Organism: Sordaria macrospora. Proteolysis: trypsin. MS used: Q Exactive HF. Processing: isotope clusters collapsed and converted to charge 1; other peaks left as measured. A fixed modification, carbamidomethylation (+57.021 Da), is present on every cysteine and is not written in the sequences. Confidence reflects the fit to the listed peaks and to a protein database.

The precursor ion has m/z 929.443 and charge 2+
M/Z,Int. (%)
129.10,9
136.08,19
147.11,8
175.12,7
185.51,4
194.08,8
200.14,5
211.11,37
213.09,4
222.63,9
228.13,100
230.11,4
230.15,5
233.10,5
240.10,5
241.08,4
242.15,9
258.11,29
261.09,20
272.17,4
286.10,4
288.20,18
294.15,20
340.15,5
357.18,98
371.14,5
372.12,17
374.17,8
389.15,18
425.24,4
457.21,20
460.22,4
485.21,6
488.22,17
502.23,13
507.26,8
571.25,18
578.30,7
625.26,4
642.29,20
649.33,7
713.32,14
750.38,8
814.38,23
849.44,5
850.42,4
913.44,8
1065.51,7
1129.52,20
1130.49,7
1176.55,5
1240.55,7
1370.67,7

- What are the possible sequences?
  * VQEMLQSEVTAANYM[Oxidation]K - 0.99

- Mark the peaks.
  y1-H2O at 129.10; imm. Y at 136.08; y1 at 147.11; a2 at 200.14; b2-NH3 at 211.11; b2 at 228.13; QE-CO internal at 230.11; y2-CH4SO at 230.15; EM-CO internal at 233.10; QE-H2O internal at 240.10; LQ internal at 242.15; QE internal at 258.11; EM internal at 261.09; y2 at 294.15; b3-NH3 at 340.15; b3 at 357.18; EML internal at 374.17; QEM internal at 389.15; y3 at 457.21; a4 at 460.22; b4 at 488.22; QEML internal at 502.23; y4-CH4SO at 507.26; y4 at 571.25; y5-CH4SO at 578.30; y5-NH3 at 625.26; y5 at 642.29; y6-CH4SO at 649.33; y7-CH4SO at 750.38; y7 at 814.38; y8-CH4SO at 849.44; y8 at 913.44; y10 at 1129.52; y11-NH3 at 1240.55; y12 at 1370.67

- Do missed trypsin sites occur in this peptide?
  No site was missed.

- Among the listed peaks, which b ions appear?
  b2, b3 and b4.